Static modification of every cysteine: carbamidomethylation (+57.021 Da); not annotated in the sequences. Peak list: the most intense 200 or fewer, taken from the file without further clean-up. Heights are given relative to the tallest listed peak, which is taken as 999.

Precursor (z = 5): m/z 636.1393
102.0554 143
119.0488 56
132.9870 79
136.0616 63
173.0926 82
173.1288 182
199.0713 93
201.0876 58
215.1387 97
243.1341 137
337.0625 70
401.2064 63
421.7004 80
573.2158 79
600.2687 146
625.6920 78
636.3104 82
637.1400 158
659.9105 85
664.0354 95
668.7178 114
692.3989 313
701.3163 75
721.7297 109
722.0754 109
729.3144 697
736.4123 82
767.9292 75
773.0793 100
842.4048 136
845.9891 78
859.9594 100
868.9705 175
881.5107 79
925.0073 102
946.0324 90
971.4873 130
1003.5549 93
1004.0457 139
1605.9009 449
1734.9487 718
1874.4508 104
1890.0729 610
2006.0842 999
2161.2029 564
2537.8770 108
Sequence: RAEDQELESLSAIEAELEKVAHQLQALR, probability 55%; or AEDQELESLSAIEAELEKVAHQLQALRR, probability 30%
The evidence is split between these peptides.
Explained peaks (best match):
y13 2+ 767.93
y14 1605.90
y15 1734.95
y18 2006.08
y18 2+ 1003.55
b5 600.27
b6 729.31
b7 842.40
b7 2+ 421.70
a6 701.32
internal AE-CO 173.09
internal AE 201.09
internal EL-CO 215.14
internal EL 243.13
immonium E 102.06

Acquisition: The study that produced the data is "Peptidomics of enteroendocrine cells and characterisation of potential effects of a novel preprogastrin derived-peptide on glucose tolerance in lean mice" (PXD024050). organism=Mus musculus. The peptides come from proteins digested with trypsin. The instrument used was Q Exactive.